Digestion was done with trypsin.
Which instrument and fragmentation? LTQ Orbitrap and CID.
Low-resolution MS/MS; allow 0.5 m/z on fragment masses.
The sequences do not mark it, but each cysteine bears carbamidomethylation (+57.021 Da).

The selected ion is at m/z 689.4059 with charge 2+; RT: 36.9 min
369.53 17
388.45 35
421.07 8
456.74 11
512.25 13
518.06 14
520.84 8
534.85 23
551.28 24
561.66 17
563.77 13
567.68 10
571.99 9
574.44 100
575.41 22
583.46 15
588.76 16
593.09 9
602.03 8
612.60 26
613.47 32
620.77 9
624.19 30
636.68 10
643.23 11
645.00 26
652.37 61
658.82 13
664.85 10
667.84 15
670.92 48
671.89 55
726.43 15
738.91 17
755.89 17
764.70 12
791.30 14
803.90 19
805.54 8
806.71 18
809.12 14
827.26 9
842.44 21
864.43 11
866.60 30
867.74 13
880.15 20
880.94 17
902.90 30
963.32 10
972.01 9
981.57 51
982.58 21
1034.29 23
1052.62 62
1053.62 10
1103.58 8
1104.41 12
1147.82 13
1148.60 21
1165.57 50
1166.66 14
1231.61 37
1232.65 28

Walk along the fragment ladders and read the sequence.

Charge 2+ and m/z 689.4059 put the neutral mass of the precursor at 1376.797 Da.

y series read C-terminus first; origin at water plus a proton (19.018):
y? 388.45: +369.43 = an unassigned stretch
y? 551.28: +162.83 = Y
y? 652.37: +101.09 = T
y? 866.60: +214.23 = possibly D + V, or L/I + T (order not shown)
y? 981.57: +114.97 = D
y? 1052.62: +71.05 = A
y? 1165.57: +112.95 = L/I
Subtracting the last y ion from MH+: 212.23 = possibly D + P, or L/I + V (order not shown)

b-ion ladder, read starting at the N-terminus, from a single proton (1.007):
b? 512.25: +511.24 = an unassigned stretch
b? 613.47: +101.22 = T
b? 726.43: +112.96 = L/I
b? 1103.58: +377.15 = an unassigned stretch
b? 1231.61: +128.03 = K/Q
From the last b ion to the whole peptide (MH+, less water): 128.18 = K/Q

Across the two ladders, b 1103.58 to the complement of y 388.45: 113.22 = L/I

Partial sequence: [gap 212.23]LADTLTYL(K/Q)(K/Q). L is written for L/I.

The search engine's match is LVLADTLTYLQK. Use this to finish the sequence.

212.23: LV, 212.152 by calculation
Its calculated mass is 1376.792 Da, and the precursor gives 1376.797.

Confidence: 99%
Assigned peaks:
y(3) 388.45
y(4) 551.28
y(5) 652.37
y(7) 866.60
y(8) 981.57
y(9) 1052.62
y(10) 1165.57
y(10)²⁺ 583.46
b(5) 512.25
b(6) 613.47
b(7) 726.43
b(10) 1103.58
b(11) 1231.61
y(7) iso1 867.74
y(8) iso1 982.58
y(9) iso1 1053.62
y(10) iso1 1166.66
b(11) iso1 1232.65